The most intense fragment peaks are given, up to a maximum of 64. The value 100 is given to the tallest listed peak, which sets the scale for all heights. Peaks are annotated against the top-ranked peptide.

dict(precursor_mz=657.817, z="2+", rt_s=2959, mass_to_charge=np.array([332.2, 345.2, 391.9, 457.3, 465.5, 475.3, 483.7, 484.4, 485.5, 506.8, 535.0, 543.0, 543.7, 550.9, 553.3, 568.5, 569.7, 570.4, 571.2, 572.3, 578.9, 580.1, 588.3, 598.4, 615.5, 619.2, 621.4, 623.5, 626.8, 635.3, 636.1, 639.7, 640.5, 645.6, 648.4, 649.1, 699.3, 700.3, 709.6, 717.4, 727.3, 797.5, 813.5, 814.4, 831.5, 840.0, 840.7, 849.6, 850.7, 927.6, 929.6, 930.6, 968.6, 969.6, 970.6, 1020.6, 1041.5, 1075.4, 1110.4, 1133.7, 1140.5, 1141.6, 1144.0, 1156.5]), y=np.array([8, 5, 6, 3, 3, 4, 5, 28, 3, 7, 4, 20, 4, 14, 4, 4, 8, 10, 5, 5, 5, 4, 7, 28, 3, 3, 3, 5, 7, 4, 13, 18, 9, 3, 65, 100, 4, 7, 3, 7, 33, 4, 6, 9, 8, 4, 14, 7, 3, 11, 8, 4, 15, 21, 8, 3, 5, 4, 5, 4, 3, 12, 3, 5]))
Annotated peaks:
- 484.4: y4
- 598.4: y5 +N
- 727.3: y6 +E
- 840.7: y7 +L
- 927.6: y8 +S
- 1041.5: y9 +N
- 1156.5: y10 +D
- 475.3: b5
- 588.3: b6 +L
- 717.4: b7 +E
- 831.5: b8 +N
- 1075.4: b10 +PF
- 457.3: b5-18
- 699.3: b7-18
- 700.3: b7-17
- 813.5: b8-18
- 814.4: b8-17
- 649.1: precursor-18^2
- 485.5: y4 isotope
Possible identities:
- SADNSLENPFSK[Label:13C(6)] [near certain]
Modified residues: a heavy SILAC label on K12 | Formula: C49[13C]6H85N15O22 | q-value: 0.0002 | From protein: Disabled homolog 2 (Dab2, P98078) | Protein positions: 727-738 | Residues the ladder does not order: S1-A2, P9-F10, S11-K12

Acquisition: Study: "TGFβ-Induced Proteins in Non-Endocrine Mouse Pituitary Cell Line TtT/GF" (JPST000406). This one is from Mus musculus. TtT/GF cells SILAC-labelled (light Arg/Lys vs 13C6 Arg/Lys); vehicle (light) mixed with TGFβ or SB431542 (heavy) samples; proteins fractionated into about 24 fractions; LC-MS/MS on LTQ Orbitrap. Sample conditions: strain: TtT/GF; material: cultured cells; silac mix: vehicle (light) and SB431542 TGFβ receptor I inhibitor (heavy); fraction: fraction 3. Proteolytic enzyme: trypsin. The instrument in this experiment was LTQ Orbitrap. Expect fragment mass errors of up to 0.5 m/z.